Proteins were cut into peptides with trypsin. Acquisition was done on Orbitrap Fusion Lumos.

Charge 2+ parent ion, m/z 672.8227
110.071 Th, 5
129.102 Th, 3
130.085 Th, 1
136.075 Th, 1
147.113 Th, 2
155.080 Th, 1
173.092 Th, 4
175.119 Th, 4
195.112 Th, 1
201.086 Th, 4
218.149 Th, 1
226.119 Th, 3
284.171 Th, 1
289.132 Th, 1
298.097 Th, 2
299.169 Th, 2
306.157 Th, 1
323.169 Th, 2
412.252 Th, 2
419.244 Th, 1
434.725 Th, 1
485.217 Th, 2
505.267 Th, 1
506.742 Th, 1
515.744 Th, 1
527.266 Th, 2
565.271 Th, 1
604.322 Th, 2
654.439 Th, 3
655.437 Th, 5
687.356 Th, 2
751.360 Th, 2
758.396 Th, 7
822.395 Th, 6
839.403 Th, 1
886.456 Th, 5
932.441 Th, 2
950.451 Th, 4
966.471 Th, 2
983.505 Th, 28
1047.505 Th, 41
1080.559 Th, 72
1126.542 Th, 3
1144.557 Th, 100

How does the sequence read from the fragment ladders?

Neutral mass 1343.631 Da (precursor m/z 672.8227, 2+).

y series, C-terminal end first, starting from the mass of water plus a proton (19.018):
y1 175.119: +156.101 = R
y2 306.157: +131.038 = M
y3 419.244: +113.087 = L/I
y5 604.322: +185.078 = a gap consistent with A + N, or G + Q
y6 751.360: +147.038 = M(+15.99)
y7 822.395: +71.035 = A
y8 950.451: +128.056 = Q
y9 1047.505: +97.054 = P
y10 1144.557: +97.052 = P
Step from the last y ion to MH+: 200.08 = a gap consistent with A + E

The steps fix {200.08}PPQAM(ox){185.078}LMR, where a mass stands for residues that they leave open. I and L are not distinguished.

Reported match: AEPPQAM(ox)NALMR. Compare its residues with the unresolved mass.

200.08 Da is AE, whose residues add up to 200.080.
185.078 Da is NA, whose residues add up to 185.080.
The whole peptide comes to 1343.633 Da, against 1343.631 measured.

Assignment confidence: 99%
Ion assignments:
a2 173.092
y1 175.119
int(PP) 195.112
b2 201.086
int(PQ) 226.119
y2-NH3 289.132
int(NAL) 299.169
y2 306.157
int(PPQ) 323.169
y3 419.244
y9-NH3^2 515.744
y5 604.322
y6-CH4SO 687.356
y6 751.360
y7-CH4SO 758.396
y7 822.395
y8-CH4SO 886.456
y8 950.451
y9-CH4SO 983.505
y9 1047.505
y10-CH4SO 1080.559
y10 1144.557